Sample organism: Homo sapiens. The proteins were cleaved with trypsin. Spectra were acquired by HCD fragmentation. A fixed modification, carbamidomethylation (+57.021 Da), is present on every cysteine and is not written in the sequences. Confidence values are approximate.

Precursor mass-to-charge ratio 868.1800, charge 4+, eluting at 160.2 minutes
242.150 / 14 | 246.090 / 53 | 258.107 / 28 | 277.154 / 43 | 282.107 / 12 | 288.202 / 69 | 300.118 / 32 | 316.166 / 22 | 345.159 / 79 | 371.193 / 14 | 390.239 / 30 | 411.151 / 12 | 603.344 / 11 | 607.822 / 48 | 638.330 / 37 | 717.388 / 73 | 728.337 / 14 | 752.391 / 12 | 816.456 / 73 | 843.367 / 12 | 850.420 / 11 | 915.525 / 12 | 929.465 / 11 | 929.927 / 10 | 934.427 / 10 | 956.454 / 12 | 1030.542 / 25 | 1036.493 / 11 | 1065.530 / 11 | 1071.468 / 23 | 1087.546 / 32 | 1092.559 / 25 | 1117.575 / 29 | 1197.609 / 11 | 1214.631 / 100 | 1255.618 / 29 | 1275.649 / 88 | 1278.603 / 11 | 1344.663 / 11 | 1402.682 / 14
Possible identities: {"NMVVNQAQSCPEHIIYIQEPSDVVNSLDLR with an M+1 precursor": "highly likely, 90%"}
Calculated monoisotopic mass: 3467.6813 Da
Intensity explained: 65%
Backbone bonds with an ion: 10 of 29
From protein: Integrin alpha-2 (ITGA2, P17301)
Organism: Homo sapiens
Labelled peaks: 242.150 = internal-IQ, 246.090 = b2, 258.107 = internal-QE, 277.154 = internal-IY, 282.107 = internal-PSD-H2O, 288.202 = y2, 300.118 = internal-PSD, 345.159 = b3, 371.193 = internal-IQE, 390.239 = internal-IIY, 603.344 = y5, 607.822 = y11^2, 717.388 = y6, 816.456 = y7, 915.525 = y8, 934.427 = b16-NH3^2, 1030.542 = y9, 1117.575 = y10, 1197.609 = y11-NH3, 1214.631 = y11